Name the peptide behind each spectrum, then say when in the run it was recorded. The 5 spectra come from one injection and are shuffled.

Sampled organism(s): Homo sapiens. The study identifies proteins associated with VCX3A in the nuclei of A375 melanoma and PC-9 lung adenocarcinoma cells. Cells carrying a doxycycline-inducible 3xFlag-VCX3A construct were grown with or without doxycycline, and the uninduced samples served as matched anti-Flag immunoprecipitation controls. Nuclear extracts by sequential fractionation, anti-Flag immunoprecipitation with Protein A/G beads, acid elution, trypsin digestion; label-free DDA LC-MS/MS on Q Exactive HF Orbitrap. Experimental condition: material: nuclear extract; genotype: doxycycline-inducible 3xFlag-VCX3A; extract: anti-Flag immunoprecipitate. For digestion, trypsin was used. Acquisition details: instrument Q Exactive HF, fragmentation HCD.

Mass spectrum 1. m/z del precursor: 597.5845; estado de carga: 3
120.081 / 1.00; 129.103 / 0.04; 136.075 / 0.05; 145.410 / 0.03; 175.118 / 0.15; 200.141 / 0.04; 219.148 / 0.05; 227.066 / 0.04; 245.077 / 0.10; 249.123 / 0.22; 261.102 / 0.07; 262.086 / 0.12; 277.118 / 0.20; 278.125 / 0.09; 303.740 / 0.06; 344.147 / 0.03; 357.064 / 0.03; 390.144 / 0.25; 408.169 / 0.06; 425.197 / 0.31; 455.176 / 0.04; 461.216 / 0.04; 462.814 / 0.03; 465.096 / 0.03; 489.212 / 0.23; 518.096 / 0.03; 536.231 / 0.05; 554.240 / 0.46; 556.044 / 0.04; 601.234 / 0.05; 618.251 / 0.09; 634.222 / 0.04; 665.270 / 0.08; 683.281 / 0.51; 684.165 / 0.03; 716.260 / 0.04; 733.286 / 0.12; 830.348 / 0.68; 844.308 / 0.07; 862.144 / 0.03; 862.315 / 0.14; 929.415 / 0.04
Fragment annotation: imm(F) at 120.081; y1 at 175.118; int(ED-18) at 227.066; int(ED) at 245.077; int(FE-28) at 249.123; y2-17 at 261.102; b2 at 262.086; int(FE) at 277.118; y2 at 278.125; int(VED) at 344.147; b3 at 390.144; y3-17 at 408.169; y3 at 425.197; a4 at 461.216; b4 at 489.212; y4-18 at 536.231; y4 at 554.240; b5-17 at 601.234; b5 at 618.251; y5-18 at 665.270; y5 at 683.281; b6-17 at 716.260; b6 at 733.286; y6 at 830.348; b7-18 at 844.308; b7 at 862.315; y7 at 929.415
Match: M[Oxidation]NQVEDEVFEEFCR, near certain
RT (min): 47.0

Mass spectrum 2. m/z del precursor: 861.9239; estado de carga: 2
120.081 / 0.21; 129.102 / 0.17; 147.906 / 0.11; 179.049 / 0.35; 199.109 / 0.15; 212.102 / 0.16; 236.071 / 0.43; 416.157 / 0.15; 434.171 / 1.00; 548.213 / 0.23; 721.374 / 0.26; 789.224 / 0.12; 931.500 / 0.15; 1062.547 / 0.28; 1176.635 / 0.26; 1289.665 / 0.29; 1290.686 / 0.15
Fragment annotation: y1 at 179.049; int(PT) at 199.109; int(NP) at 212.102; y2 at 236.071; y4-18 at 416.157; y4 at 434.171; y5 at 548.213; b6 at 721.374; b8 at 931.500; b9 at 1062.547; b11 at 1289.665
Match: HPLMELPLMINPTGC[Carbamidomethyl], near certain
RT (min): 51.5

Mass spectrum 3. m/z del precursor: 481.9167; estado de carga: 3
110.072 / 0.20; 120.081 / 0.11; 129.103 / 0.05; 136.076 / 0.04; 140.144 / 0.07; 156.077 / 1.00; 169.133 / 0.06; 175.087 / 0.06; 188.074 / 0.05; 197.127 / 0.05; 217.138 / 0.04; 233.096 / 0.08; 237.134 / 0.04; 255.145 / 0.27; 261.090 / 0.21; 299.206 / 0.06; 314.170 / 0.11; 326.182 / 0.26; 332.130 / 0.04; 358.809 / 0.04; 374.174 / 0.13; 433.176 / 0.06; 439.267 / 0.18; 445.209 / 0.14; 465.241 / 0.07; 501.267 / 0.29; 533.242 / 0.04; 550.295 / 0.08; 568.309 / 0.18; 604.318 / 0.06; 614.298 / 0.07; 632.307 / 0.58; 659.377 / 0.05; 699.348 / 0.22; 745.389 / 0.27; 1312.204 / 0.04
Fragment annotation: imm(H) at 110.072; y1 at 156.077; int(ME-28) at 233.096; y2-18 at 237.134; y2 at 255.145; int(ME) at 261.090; b3 at 299.206; int(ELA) at 314.170; y3 at 326.182; int(IME) at 374.174; int(VSDM) at 433.176; y4 at 439.267; int(MELA) at 445.209; b5 at 501.267; y5-18 at 550.295; y5 at 568.309; b6-18 at 614.298; b6 at 632.307; y6 at 699.348; b7 at 745.389
Match: KAVSDMIMELAVH, near certain
RT (min): 45.0

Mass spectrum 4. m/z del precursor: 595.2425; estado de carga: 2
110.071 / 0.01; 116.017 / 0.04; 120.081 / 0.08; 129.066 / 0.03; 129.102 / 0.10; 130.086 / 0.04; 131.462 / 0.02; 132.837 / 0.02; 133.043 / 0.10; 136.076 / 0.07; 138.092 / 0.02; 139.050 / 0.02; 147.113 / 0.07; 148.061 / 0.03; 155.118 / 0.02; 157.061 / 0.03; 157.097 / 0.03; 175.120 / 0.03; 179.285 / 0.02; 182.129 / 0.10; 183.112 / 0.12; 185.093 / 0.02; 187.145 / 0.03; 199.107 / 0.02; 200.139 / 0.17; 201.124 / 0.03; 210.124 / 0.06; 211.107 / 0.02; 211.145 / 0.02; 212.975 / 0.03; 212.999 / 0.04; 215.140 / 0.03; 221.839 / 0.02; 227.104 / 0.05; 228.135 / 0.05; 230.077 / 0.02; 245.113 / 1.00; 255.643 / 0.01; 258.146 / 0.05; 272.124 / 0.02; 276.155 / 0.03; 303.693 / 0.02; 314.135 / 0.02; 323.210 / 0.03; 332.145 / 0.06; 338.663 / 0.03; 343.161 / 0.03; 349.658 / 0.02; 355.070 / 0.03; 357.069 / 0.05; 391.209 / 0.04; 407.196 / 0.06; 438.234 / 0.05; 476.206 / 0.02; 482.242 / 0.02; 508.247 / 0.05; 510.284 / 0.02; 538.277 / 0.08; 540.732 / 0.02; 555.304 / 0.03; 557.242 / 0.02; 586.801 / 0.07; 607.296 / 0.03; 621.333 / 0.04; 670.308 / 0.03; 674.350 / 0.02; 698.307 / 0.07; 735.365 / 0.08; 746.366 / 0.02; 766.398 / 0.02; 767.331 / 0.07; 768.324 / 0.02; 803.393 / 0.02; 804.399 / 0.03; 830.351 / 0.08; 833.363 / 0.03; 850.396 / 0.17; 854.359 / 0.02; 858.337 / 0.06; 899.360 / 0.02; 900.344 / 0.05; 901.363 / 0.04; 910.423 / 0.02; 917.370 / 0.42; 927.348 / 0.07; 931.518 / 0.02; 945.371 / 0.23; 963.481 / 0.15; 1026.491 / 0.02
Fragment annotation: imm(F) at 120.081; imm(C(cam)) at 133.043; y1 at 148.061; y2-18 at 227.104; y2 at 245.113; y3-18 at 314.135; y3 at 332.145; b5^2 at 349.658; b3 at 391.209; a4 at 510.284; b4 at 538.277; a5 at 670.308; b5 at 698.307; b6 at 858.337; a7 at 917.370; b7 at 945.371
Match: RFSFC[Carbamidomethyl]C[Carbamidomethyl]SPE, near certain
RT (min): 28.6

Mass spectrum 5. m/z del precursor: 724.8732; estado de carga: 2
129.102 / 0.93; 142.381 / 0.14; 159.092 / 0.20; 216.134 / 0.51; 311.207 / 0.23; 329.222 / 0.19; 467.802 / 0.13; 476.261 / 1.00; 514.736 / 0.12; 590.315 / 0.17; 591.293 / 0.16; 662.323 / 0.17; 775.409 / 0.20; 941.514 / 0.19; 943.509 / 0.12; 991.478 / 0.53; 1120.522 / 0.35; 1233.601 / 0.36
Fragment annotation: b2 at 216.134; b3-18 at 311.207; b3 at 329.222; y4 at 476.261; y5 at 591.293; y6 at 662.323; y7 at 775.409; y9 at 991.478; y10 at 1120.522; y11 at 1233.601
Match: SKLESELAN[Deamidated]FGPR, near certain
RT (min): 31.4